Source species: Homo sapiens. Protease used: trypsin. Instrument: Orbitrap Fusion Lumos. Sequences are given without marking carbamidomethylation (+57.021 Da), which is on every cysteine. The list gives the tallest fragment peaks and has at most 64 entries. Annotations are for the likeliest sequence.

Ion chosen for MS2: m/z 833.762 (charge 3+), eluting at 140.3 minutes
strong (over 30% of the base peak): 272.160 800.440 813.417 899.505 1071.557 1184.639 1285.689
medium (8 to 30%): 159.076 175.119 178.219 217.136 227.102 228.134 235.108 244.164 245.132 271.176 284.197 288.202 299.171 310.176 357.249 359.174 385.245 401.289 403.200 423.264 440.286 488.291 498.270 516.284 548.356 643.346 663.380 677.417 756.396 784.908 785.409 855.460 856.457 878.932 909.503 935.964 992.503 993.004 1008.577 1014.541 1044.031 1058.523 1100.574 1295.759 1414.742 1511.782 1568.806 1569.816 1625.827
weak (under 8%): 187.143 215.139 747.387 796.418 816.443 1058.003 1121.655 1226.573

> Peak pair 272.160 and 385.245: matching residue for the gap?
Gap: 113.085 | Match: leucine or isoleucine (L/I) | Residue mass: 113.084

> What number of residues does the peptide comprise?
It contains 23 residues.

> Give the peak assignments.
mz,ion
1071.557,y9
272.160,b3
1285.689,y11
813.417,y15++
1184.639,y10
899.505,y7
800.440,y6
993.004,y18++ isotope
1625.827,y15
548.356,y4
756.396,y13++
385.245,b4
175.119,y1
992.503,y18++
878.932,y16++
663.380,y5
1511.782,y13
516.284,b5
245.132,internal LM
935.964,y17++
217.136,internal LM-CO
359.174,internal MLN
1014.541,y8
785.409,y14++ isotope
228.134,internal LN
784.908,y14++
1569.816,y14 isotope
1568.806,y14
357.249,a4
498.270,b5-H2O
288.202,y2
227.102,internal PE
271.176,y2-NH3
1414.742,y12
488.291,a5
244.164,a3
401.289,y3
643.346,y11++
284.197,internal GIL
159.076,b2
215.139,internal TL
187.143,internal TL-CO
747.387,y13-H2O++

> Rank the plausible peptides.
  TGILMLNMGGPETLGDVHDFLLR 99%